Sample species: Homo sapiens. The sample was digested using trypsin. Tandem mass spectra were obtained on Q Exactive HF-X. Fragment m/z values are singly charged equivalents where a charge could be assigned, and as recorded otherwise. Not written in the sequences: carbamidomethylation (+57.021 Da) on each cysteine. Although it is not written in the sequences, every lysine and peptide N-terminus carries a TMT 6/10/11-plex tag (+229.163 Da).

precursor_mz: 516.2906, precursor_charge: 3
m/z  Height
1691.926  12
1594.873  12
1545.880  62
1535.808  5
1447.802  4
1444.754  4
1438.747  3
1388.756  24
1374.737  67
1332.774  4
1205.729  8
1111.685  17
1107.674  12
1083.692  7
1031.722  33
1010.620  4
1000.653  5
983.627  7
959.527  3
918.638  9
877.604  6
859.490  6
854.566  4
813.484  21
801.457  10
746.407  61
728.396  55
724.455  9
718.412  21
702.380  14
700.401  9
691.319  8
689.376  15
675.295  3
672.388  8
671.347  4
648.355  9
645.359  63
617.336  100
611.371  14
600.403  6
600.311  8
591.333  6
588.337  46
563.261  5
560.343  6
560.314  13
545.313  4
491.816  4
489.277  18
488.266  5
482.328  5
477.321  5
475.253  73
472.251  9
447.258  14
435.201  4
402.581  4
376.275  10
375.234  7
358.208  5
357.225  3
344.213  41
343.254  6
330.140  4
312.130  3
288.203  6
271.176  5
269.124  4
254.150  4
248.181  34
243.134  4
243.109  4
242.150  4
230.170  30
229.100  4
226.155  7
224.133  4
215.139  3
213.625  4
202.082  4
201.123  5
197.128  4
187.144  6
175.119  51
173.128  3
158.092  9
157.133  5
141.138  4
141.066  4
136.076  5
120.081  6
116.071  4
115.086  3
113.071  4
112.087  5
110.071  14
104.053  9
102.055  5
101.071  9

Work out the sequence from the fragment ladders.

The precursor m/z of 516.2906 at charge 3+ translates to a neutral mass of 1545.850 Da.

Take water plus a proton (19.018) as the start and read the y series from the C-terminus:
y1 175.119: +156.101 = R
y2 288.203: +113.084 = L/I
y3 375.234: +87.031 = S
y4 489.277: +114.043 = N
y5 560.314: +71.037 = A
y6 617.336: +57.022 = G
y8 801.457: +184.121 = a gap consistent with A + L/I
y10 959.527: +158.070 = a gap consistent with A + S, or G + T
Gap between the last y ion and the whole peptide (MH+): 587.33 = an unread stretch

b-ion series, N-terminus onward, starting at 1.007 (a proton):
b1 344.213: +343.206 = N with the terminal +229.16
b2 475.253: +131.040 = M
b3 588.337: +113.084 = L/I
b4 645.359: +57.022 = G
b5 746.407: +101.048 = T
b6 859.490: +113.083 = L/I

Across the two ladders, b 859.490 to the complement of y 617.336: 71.04 = A

Peptide: NMLGTLAGANSLR | calculated mass: 1545.850 Da. Telling L from I takes more than these masses.

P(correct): 99%
Interpreted peaks: 104.053 = M immonium, 112.087 = R-NH3 immonium, 158.092 = y(1)-NH3+, 173.128 = int SL-CO, 175.119 = y(1)+, 187.144 = int TL-CO, 197.128 = int TL-H2O, 201.123 = int SL, 202.082 = int NS, 215.139 = int TL, 230.170 = cleaved tag, 242.150 = int LAG, 243.109 = int GAN, 271.176 = y(2)-NH3+, 288.203 = y(2)+, 330.140 = int GANS, 344.213 = b(1)+, 357.225 = y(3)-H2O+, 358.208 = y(3)-NH3+, 375.234 = y(3)+, 447.258 = a(2)+, 472.251 = y(4)-NH3+, 475.253 = b(2)+, 489.277 = y(4)+, 560.314 = y(5)+, 560.343 = a(3)+, 588.337 = b(3)+, 600.311 = y(6)-NH3+, 617.336 = y(6)+, 645.359 = b(4)+, 671.347 = y(7)-NH3+, 718.412 = a(5)+, 728.396 = b(5)-H2O+, 746.407 = b(5)+, 801.457 = y(8)+, 859.490 = b(6)+, 959.527 = y(10)+